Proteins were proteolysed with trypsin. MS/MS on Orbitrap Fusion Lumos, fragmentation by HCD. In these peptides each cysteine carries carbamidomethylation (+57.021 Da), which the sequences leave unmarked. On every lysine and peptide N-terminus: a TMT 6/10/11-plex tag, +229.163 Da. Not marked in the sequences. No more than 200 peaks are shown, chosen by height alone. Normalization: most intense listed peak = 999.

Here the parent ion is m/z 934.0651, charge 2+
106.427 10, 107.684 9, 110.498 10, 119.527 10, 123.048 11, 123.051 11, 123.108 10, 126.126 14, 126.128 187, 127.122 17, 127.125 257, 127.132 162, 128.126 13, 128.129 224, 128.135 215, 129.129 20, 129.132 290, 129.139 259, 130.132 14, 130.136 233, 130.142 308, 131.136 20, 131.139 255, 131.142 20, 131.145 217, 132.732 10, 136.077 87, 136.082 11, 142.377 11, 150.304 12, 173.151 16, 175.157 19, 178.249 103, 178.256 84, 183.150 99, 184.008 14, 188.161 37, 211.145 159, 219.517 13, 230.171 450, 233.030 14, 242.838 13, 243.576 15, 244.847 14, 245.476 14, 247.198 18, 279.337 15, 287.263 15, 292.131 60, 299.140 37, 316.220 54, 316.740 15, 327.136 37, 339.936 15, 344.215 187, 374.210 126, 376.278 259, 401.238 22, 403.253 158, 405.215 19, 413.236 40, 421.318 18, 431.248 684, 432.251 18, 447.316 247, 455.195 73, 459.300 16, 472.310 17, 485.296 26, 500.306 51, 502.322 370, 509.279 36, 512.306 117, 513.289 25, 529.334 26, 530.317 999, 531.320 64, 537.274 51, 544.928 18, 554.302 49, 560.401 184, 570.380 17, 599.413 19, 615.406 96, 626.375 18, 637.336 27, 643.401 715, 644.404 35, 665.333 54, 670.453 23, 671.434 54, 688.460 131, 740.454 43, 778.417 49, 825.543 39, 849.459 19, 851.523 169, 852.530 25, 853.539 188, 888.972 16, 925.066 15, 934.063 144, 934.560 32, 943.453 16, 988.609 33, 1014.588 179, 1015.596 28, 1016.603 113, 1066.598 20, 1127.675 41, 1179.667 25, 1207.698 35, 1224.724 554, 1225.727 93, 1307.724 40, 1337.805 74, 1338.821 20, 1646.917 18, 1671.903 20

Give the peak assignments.
mz,ion
376.278,y1
447.316,y2
560.401,y3
688.460,y4
851.523,y5
1014.588,y6
1127.675,y7
1224.724,y8
1337.805,y9
344.215,b1
431.248,b2
530.317,b3
643.401,b4
740.454,b5
853.539,b6
1016.603,b7
1179.667,b8
1307.724,b9
670.453,y4-H2O
671.434,y4-NH3
1207.698,y8-NH3
413.236,b2-H2O
512.306,b3-H2O
513.289,b3-NH3
626.375,b4-NH3
316.220,a1
403.253,a2
502.322,a3
615.406,a4
825.543,a6
988.609,a7
925.066,parent-H2O^2+
934.063,parent^2+
183.150,IP-CO internal
211.145,IP internal
292.131,YQ internal
299.140,YY-CO internal
327.136,YY internal
374.210,PIY internal
405.215,YQL internal
455.195,YYQ internal
537.274,PIYY internal
665.333,PIYYQ internal
778.417,PIYYQL internal
136.077,immonium Y
230.171,cleaved tag
126.126,reporter
126.128,reporter
127.122,reporter
127.125,reporter
127.132,reporter
128.126,reporter
128.129,reporter
128.135,reporter
129.129,reporter
129.132,reporter
129.139,reporter
130.132,reporter
130.136,reporter
130.142,reporter
131.136,reporter
131.139,reporter
131.142,reporter
131.145,reporter
432.251,b2 13C
531.320,b3 13C
644.404,b4 13C
852.530,y5 13C
934.560,parent^2+ 13C
1015.596,y6 13C
1225.727,y8 13C

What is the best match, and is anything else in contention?
1) NSVIPIYYQLAK [near certain]

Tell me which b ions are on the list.
b1, b2, b3, b4, b5, b6, b7, b8 and b9.

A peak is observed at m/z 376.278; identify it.
m/z: 376.278 | Ion: y1 | Description: the last residue (K), charge 1+